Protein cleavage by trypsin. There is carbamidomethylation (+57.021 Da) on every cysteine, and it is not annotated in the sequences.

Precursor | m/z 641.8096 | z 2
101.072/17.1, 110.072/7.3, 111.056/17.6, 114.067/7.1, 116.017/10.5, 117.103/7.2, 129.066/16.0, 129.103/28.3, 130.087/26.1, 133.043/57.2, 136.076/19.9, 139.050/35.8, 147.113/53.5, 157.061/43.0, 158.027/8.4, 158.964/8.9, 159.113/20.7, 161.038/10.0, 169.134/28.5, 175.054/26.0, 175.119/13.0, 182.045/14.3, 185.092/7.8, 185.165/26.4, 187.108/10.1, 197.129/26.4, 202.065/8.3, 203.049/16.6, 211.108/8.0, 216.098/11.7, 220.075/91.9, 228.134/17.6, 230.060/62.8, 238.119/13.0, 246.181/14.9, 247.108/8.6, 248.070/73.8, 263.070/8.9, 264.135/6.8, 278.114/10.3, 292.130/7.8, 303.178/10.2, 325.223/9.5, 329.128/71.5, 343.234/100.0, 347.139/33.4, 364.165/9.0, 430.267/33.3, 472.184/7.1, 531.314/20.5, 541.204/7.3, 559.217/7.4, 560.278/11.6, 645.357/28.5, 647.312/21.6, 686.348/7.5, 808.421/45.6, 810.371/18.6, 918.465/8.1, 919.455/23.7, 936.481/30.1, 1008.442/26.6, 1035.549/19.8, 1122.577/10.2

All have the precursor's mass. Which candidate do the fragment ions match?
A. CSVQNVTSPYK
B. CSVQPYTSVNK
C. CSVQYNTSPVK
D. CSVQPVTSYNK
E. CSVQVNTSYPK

C - CSVQYNTSPVK. The counts of b and y ions that match are 7 for A, 7 for B, 12 for C, 7 for D and 7 for E.

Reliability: secure, 99%
Identified fragments: 101.07 is imm Q; 129.10 is y1-H2O; 130.09 is y1-NH3; 133.04 is a1; 136.08 is imm Y; 147.11 is y1; 159.11 is internal-SV-CO; 169.13 is internal-PV-CO; 185.09 is internal-SP; 187.11 is internal-SV; 197.13 is internal-PV; 216.10 is internal-NT; 220.08 is a2; 228.13 is internal-VQ; 230.06 is b2-H2O; 246.18 is y2; 248.07 is b2; 264.14 is internal-QY-CO; 278.11 is internal-YN; 292.13 is internal-QY; 325.22 is y3-H2O; 329.13 is b3-H2O; 343.23 is y3; 347.14 is b3; 430.27 is y4; 531.31 is y5; 645.36 is y6; 808.42 is y7; 918.47 is y8-H2O; 919.46 is y8-NH3; 936.48 is y8; 1035.55 is y9; 1122.58 is y10